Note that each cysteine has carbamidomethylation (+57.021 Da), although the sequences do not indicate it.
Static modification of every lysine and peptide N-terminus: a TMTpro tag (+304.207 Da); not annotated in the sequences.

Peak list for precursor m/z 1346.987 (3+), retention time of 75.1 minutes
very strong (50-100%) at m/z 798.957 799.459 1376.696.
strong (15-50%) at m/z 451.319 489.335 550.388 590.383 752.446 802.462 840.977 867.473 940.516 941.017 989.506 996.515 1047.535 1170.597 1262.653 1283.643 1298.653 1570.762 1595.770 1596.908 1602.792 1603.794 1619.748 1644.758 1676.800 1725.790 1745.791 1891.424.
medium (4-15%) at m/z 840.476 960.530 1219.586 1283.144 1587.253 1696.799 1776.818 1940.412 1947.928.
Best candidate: ALTPDSASSGANPESQEDAET[Phospho]PAKEDSDVK
Posterior probability: 99%
Molecular formula: C147[13C]21H272N37[15N]6O68P
Monoisotopic mass: 4037.9412 Da
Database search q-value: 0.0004
Organism: Mus musculus
Residues the ladder does not order: A1-L2, P4-D5, S6-A7, S8-A11, P13-E14, S15-D18, A19-T21, P22-K24, S27-D28
Interpreted peaks: y1 +K = 451.32; y2 +V = 550.39; y4 +SD = 752.45; y5 +D = 867.47; y6 +E = 996.52; y9 +PAK = 1596.91; y9++ = 798.96; y12++ +AET[Phospho] = 989.51; b2 +AL = 489.34; b3 +T = 590.38; b5 +PD = 802.46; b7 +SA = 960.53; b11 = 1262.65; b12 +N = 1376.70; b14 +PE = 1602.79; y10-H3PO4++ = 840.48; y12-H3PO4++ = 940.52; y18-H3PO4++ = 1283.14; y9++ iso1 = 799.46; y10-H3PO4++ iso1 = 840.98; y12-H3PO4++ iso1 = 941.02; y18-H3PO4++ iso1 = 1283.64; b14 iso1 = 1603.79

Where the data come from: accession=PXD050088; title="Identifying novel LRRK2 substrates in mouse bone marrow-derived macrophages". Organism(s): Mus musculus. The sample: material: bone marrow-derived macrophages. Enzyme used for proteolysis: trypsin. These are CID spectra acquired on Orbitrap Eclipse.